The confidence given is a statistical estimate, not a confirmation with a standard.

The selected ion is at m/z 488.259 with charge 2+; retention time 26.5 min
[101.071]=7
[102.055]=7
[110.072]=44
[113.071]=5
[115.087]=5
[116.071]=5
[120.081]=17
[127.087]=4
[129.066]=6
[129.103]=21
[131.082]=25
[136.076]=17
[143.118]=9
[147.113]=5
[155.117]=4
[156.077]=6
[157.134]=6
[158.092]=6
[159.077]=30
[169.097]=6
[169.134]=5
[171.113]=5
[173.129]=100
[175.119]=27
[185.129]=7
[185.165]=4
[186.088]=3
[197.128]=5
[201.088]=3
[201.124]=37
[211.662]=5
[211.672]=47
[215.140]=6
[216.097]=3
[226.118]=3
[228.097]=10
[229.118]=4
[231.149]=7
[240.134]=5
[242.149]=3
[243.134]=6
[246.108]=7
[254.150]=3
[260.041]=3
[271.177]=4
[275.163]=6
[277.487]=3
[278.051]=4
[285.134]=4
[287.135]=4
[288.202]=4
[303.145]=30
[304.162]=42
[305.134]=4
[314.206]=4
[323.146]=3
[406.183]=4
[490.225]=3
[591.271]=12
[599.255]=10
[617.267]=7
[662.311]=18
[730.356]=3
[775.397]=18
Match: SLLATADER (confident)
Chemical formula: C40H70N12O16
Theoretical neutral mass: 974.5033 Da
Intensity explained: 38%
Bond coverage: 6 of 8
Neutral mass: 974.503 Da
Ions assigned:
[101.071]=7 ?
[102.055]=7 E immonium
[110.072]=44 ?
[113.071]=5 ?
[115.087]=5 ?
[116.071]=5 ?
[120.081]=17 ?
[127.087]=4 ?
[129.066]=6 ?
[129.103]=21 ?
[131.082]=25 ?
[136.076]=17 ?
[143.118]=9 ?
[147.113]=5 ?
[155.117]=4 ?
[156.077]=6 ?
[157.134]=6 ?
[158.092]=6 y1-NH3
[159.077]=30 ?
[169.097]=6 ?
[169.134]=5 ?
[171.113]=5 ?
[173.129]=100 a2
[175.119]=27 y1
[185.129]=7 ?
[185.165]=4 ?
[186.088]=3 ?
[197.128]=5 ?
[201.088]=3 ?
[201.124]=37 b2
[211.662]=5 ?
[211.672]=47 ?
[215.140]=6 ?
[216.097]=3 ?
[226.118]=3 ?
[228.097]=10 ?
[229.118]=4 ?
[231.149]=7 ?
[240.134]=5 ?
[242.149]=3 ?
[243.134]=6 ?
[246.108]=7 ?
[254.150]=3 ?
[260.041]=3 ?
[271.177]=4 ?
[275.163]=6 ?
[277.487]=3 ?
[278.051]=4 ?
[285.134]=4 ?
[287.135]=4 y2-NH3
[288.202]=4 ?
[303.145]=30 ?
[304.162]=42 y2
[305.134]=4 ?
[314.206]=4 b3
[323.146]=3 y6-NH3^2
[406.183]=4 ?
[490.225]=3 y4
[591.271]=12 y5
[599.255]=10 ?
[617.267]=7 ?
[662.311]=18 y6
[730.356]=3 ?
[775.397]=18 y7

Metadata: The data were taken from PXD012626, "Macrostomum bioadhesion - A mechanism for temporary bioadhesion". This sample is of Macrostomum lignano origin. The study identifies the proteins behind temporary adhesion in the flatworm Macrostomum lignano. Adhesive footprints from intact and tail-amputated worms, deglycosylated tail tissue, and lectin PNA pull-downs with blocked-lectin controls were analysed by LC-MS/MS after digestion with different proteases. Footprint, tail tissue or PNA pull-down proteins reduced (DTT), alkylated (iodoacetamide), digested with trypsin, chymotrypsin, V8, LysC or LysN, ZipTip C18 cleanup; nano-HPLC C18 column coupled to Q Exactive. Sample conditions: strain: DV1. The proteins had been digested by trypsin. Recorded with HCD fragmentation (instrument: Q Exactive).